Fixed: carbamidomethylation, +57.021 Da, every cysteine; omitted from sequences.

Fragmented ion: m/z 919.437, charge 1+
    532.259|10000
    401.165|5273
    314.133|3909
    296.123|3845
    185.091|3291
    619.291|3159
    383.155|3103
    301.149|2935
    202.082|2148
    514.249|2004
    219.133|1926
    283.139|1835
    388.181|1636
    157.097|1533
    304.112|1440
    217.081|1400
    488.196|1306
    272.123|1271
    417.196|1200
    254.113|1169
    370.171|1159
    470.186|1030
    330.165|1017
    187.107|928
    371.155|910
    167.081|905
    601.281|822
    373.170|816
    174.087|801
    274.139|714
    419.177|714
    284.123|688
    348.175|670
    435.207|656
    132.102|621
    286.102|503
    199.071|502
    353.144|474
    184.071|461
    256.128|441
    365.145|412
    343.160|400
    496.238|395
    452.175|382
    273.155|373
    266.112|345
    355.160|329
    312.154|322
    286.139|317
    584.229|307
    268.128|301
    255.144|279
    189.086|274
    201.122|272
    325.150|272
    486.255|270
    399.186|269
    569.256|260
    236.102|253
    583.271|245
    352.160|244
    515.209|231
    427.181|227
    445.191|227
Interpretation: NSVSPSESL
Reliability: 99%
Modifications: none | Molecular formula: C37H62N10O17 | Calculated monoisotopic mass: 918.4294 Da | Matched intensity: 78% | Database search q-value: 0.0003 | Protein: Transducin-like enhancer protein 3 (TLE3, Q04726) | Location: 200-208 | Precursor neutral mass: 918.430 Da
What each peak is: y5 532.259, SPSE internal 401.165, PSE internal 314.133, PSE-H2O internal 296.123, SP internal 185.091, y6 619.291, b3 301.149, b2 202.082, y5-H2O 514.249, y2 219.133, b4 388.181, SP-CO internal 157.097, SES internal 304.112, SE internal 217.081, SPS internal 272.123, y4-H2O 417.196, SPS-H2O internal 254.113, b4-H2O 370.171, y3-H2O 330.165, SV internal 187.107, b4-NH3 371.155, SP-H2O internal 167.081, y6-H2O 601.281, a2 174.087, SVS internal 274.139, y3 348.175, y4 435.207, y1 132.102, SES-H2O internal 286.102, SE-H2O internal 199.071, SVS-H2O internal 256.128, a3 273.155, SE-CO internal 189.086, y2-H2O 201.122

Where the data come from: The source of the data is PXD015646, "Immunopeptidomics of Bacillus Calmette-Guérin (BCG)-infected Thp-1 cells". Sample conditions: organism: Homo sapiens infected with Mycobacterium bovis BCG; strain: THP-1; material: macrophage-like cells (PMA-differentiated); treatment: infection with BCG-GFP; extract: HLA class I-bound peptides (W6/32 immunoprecipitation); fraction: pooled odd HPLC fractions. No protease was added before measurement. The experiment used Orbitrap Fusion Lumos as its mass spectrometer.